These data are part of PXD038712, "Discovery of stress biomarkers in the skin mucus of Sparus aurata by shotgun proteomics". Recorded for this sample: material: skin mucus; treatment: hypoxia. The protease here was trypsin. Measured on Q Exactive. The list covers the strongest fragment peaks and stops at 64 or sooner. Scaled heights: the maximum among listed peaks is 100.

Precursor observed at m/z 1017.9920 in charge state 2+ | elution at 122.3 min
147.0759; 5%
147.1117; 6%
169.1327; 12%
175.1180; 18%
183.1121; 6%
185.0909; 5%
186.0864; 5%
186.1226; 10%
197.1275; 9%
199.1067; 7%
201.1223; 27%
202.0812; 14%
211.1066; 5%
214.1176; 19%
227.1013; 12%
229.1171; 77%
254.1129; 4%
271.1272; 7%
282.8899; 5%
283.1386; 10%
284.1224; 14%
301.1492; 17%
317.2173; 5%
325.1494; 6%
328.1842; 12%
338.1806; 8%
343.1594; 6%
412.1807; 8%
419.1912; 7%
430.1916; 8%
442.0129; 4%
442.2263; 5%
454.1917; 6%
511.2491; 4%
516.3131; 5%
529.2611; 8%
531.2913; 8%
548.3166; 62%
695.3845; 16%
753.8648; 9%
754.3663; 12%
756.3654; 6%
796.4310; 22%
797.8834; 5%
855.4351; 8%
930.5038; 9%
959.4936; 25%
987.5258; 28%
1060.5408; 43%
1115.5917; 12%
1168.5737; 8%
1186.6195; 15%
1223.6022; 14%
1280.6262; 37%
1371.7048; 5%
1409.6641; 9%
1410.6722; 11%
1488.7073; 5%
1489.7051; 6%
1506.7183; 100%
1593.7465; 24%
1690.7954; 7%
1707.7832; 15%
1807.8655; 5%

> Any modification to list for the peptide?
The answer is no.

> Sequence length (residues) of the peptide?
The peptide is 17 residues long.

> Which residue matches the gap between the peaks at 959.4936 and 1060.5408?
That is a gap of 101.0472, so it matches threonine (T) (residue mass 101.0477).

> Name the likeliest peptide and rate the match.
VEVNSPEGYTYTFPIYR (prob. 99%)

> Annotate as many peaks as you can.
175.1180 = y1 | 185.0909 = int. SP | 186.1226 = int. VN-CO | 199.1067 = int. PE-CO | 201.1223 = a2 | 202.0812 = int. NS | 211.1066 = b2-H2O | 214.1176 = int. VN | 227.1013 = int. PE | 229.1171 = b2 | 283.1386 = int. VNS-H2O | 284.1224 = int. PEG | 301.1492 = int. VNS | 325.1494 = int. EVN-H2O | 328.1842 = b3 | 338.1806 = y2 | 343.1594 = int. EVN | 430.1916 = int. EVNS | 442.2263 = b4 | 511.2491 = b5-H2O | 529.2611 = b5 | 531.2913 = y4-NH3 | 548.3166 = y4 | 695.3845 = y5 | 753.8648 = y12 2+ | 754.3663 = y12 2+ M+1 | 796.4310 = y6 | 959.4936 = y7 | 1060.5408 = y8 | 1223.6022 = y9 | 1280.6262 = y10 | 1409.6641 = y11 | 1410.6722 = y11 M+1 | 1488.7073 = y12-H2O | 1489.7051 = y12-NH3 | 1506.7183 = y12 | 1593.7465 = y13 | 1707.7832 = y14

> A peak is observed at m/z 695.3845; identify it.
The peak at m/z 695.3845 is the ion y5, which here means the last 5 residues (FPIYR), charge 1+.